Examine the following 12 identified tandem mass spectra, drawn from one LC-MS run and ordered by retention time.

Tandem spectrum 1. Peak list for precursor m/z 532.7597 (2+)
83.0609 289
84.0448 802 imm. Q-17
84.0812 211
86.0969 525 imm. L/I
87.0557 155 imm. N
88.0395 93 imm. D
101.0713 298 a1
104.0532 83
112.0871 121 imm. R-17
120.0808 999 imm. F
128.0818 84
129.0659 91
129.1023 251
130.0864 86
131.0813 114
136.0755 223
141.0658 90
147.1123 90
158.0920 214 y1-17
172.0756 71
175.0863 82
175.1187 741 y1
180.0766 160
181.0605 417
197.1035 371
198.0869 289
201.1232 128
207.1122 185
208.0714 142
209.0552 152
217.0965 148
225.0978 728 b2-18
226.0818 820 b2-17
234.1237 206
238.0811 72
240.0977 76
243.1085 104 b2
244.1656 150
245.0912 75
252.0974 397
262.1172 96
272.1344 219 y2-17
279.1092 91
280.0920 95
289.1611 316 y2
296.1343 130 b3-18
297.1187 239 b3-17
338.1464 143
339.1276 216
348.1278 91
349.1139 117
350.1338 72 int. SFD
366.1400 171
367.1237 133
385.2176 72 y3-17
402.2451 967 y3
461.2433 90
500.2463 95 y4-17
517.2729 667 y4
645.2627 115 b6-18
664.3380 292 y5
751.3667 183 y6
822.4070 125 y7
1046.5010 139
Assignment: QNASFDINR, very high, 99%
Observed mass: 1063.505 Da

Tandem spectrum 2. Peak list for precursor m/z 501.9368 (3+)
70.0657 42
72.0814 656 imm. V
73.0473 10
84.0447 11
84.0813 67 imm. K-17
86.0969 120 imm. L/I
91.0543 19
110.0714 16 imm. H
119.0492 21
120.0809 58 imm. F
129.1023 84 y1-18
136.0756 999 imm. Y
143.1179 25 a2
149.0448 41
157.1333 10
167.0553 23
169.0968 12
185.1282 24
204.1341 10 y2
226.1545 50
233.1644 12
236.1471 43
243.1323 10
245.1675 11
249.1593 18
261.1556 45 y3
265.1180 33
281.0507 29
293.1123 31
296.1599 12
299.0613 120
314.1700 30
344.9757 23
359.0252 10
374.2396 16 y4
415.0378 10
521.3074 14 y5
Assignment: VAVHYGADAVFIGGK, high, 90%
Observed mass: 1502.789 Da

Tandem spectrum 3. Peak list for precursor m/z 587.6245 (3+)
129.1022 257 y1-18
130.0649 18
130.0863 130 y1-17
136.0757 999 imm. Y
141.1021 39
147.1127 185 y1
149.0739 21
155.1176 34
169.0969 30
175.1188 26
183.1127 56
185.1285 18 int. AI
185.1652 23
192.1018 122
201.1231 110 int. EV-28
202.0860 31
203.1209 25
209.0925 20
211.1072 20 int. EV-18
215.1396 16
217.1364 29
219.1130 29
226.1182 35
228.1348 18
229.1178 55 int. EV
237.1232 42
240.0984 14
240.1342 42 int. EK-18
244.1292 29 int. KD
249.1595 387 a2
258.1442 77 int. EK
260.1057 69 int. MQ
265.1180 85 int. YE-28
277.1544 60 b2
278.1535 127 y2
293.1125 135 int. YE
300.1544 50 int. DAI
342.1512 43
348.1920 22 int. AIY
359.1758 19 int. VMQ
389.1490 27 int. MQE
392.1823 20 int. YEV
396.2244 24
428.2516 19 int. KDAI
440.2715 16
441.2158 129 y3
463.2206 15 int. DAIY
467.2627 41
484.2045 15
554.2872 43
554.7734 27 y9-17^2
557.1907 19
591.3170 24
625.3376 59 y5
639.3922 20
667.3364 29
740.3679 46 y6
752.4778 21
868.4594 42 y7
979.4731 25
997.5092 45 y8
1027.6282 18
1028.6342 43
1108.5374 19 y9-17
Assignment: LYEVMQEKDAIYMK, very high, 99%
Observed mass: 1759.852 Da

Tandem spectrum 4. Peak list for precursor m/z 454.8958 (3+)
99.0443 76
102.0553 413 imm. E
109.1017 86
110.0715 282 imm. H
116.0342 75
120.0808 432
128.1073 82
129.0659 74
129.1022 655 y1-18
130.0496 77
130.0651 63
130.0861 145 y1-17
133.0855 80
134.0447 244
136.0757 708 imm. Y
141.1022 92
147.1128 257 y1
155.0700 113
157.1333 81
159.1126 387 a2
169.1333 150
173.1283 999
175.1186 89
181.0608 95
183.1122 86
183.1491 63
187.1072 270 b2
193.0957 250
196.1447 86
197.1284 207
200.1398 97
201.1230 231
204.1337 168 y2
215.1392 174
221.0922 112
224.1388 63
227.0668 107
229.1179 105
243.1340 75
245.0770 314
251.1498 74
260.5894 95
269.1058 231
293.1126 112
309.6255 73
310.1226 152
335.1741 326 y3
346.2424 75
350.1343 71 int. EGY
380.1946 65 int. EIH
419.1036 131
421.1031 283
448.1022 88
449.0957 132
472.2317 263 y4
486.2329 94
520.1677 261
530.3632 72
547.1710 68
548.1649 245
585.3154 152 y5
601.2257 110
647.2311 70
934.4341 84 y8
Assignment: VSIEGYEIHMGK, very high, 99%
Observed mass: 1361.666 Da

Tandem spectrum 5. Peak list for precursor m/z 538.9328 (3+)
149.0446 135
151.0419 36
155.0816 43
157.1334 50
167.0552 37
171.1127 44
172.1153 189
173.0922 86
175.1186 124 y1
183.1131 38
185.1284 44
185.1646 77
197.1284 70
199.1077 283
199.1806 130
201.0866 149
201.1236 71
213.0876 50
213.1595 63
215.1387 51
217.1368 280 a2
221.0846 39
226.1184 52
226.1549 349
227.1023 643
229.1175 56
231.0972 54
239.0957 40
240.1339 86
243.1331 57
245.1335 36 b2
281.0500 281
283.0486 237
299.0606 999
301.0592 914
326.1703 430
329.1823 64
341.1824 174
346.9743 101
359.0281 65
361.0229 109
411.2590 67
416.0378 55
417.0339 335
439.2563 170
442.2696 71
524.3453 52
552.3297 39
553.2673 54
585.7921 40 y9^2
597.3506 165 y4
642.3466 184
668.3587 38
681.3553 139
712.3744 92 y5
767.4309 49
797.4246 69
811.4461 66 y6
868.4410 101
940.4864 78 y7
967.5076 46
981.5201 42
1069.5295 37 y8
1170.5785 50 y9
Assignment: MIAETEEVDFFKR, high, 90%
Observed mass: 1613.777 Da

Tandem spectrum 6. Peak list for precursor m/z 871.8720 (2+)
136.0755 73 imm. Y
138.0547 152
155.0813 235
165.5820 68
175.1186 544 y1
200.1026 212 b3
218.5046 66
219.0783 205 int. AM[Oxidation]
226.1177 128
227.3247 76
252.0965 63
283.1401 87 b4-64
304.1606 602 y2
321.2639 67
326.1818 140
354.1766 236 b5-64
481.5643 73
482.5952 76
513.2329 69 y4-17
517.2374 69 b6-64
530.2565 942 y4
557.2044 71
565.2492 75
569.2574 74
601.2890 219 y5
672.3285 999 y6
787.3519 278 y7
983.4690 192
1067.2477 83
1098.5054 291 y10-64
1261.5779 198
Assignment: GAAM[Oxidation]AYDM[Oxidation]IDAAPEER, high, 90%
Observed mass: 1741.729 Da

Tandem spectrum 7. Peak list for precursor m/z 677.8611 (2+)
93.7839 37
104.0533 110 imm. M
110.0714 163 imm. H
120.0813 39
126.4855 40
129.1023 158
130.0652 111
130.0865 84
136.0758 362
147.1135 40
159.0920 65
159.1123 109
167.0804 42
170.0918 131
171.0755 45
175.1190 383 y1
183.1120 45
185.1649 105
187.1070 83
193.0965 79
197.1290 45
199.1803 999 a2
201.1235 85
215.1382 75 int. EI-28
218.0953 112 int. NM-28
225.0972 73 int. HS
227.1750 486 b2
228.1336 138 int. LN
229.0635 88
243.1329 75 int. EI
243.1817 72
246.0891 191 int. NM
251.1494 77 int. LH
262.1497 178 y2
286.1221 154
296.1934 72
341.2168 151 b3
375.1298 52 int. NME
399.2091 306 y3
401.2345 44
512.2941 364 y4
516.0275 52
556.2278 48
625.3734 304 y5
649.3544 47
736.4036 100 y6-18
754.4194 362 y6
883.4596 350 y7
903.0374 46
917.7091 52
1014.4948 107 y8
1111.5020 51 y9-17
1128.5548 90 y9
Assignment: LLNMEEILHSR, very high, 99%
Observed mass: 1353.708 Da

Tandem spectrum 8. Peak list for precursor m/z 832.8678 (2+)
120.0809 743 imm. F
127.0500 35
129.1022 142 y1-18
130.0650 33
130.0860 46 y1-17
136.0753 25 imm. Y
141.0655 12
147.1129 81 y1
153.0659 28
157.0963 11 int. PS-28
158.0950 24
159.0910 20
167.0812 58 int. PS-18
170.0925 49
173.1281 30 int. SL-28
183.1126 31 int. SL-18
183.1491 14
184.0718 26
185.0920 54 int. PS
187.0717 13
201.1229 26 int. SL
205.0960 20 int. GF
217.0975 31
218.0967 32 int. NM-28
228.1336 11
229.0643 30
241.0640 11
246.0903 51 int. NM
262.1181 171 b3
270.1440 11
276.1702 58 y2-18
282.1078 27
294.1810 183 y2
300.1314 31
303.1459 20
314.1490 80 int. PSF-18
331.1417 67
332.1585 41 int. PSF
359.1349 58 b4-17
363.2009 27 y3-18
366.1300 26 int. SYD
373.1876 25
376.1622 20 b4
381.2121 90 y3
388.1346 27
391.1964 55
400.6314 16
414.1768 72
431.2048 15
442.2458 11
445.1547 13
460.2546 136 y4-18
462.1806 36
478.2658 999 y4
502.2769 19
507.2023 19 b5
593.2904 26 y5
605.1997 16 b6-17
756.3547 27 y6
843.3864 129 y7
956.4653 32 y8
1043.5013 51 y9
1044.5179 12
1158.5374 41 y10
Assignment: GGFNMDSLSYDPSFK, very high, 99%
Observed mass: 1663.721 Da

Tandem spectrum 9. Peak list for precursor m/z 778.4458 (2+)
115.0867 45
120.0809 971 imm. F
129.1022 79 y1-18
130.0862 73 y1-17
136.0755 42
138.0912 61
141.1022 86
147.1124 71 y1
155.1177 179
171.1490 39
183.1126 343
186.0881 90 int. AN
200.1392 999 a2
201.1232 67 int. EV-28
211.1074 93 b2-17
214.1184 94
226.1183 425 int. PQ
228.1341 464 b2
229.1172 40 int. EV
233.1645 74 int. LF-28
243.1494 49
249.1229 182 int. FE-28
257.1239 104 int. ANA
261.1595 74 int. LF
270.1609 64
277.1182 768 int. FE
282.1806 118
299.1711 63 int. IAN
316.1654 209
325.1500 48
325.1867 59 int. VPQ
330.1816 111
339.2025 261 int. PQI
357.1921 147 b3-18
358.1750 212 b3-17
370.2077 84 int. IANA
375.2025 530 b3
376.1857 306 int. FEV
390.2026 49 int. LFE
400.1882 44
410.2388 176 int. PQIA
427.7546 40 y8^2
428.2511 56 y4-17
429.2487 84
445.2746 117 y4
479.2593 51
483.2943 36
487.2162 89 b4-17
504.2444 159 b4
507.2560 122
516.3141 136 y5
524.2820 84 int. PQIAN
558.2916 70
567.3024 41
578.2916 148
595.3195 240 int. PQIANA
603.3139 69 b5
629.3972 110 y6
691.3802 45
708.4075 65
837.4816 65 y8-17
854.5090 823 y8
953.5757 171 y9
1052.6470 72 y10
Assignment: NLFEVVPQIANAIK, very high, 99%
Observed mass: 1554.877 Da

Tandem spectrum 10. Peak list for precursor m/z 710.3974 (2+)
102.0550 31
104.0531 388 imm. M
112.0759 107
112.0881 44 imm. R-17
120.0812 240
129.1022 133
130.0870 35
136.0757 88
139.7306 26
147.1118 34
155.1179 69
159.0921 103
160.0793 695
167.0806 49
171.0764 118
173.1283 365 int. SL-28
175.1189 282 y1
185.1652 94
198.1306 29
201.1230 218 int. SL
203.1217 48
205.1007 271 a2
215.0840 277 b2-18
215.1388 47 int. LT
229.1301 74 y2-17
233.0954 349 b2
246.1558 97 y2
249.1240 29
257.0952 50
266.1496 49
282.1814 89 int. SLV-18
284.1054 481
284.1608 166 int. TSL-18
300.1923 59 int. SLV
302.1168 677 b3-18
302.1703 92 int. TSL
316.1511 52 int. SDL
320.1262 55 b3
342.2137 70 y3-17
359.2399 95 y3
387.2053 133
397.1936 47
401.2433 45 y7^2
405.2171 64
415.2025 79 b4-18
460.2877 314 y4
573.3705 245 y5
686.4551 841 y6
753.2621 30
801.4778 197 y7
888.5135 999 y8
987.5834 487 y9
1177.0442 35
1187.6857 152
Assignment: MTSLVSDLLTLAR, very high, 99%
Observed mass: 1418.780 Da

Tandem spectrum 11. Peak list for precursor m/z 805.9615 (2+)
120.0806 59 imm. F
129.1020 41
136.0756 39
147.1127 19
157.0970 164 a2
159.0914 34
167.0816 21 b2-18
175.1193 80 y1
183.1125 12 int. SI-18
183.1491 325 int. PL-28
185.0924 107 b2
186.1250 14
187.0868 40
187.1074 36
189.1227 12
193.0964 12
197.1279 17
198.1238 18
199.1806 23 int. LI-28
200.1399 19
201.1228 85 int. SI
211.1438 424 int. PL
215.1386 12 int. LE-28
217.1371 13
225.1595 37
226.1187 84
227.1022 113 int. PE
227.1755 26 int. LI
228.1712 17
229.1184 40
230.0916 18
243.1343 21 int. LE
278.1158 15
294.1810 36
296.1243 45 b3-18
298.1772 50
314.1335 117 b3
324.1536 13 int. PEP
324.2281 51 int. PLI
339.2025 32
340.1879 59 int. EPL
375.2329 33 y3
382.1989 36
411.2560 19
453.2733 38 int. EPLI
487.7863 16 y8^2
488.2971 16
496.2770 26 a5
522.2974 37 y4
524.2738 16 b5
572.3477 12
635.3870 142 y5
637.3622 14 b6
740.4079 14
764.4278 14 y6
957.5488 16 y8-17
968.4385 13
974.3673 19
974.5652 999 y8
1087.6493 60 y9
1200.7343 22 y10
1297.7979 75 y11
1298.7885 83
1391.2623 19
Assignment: SPEPLIPLELFSIR, very high, 99%
Observed mass: 1609.908 Da

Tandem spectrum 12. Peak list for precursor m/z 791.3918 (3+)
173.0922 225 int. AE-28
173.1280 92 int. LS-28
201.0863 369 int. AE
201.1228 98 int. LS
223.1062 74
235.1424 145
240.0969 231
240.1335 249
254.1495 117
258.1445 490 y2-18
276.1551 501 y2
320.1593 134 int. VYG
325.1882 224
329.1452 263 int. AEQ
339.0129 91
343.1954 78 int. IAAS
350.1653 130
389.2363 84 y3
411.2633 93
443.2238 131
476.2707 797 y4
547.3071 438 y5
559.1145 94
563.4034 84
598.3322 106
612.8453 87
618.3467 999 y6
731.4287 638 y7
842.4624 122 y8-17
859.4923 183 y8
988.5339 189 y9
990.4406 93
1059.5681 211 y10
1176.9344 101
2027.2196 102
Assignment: SDGSANLSYVYGVAEQIAASIEK, high, 90%
Observed mass: 2371.154 Da

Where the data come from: Organism of origin: Priestia megaterium NBRC 15308 = ATCC 14581. The protease used was trypsin. Instrument for these spectra: Q Exactive.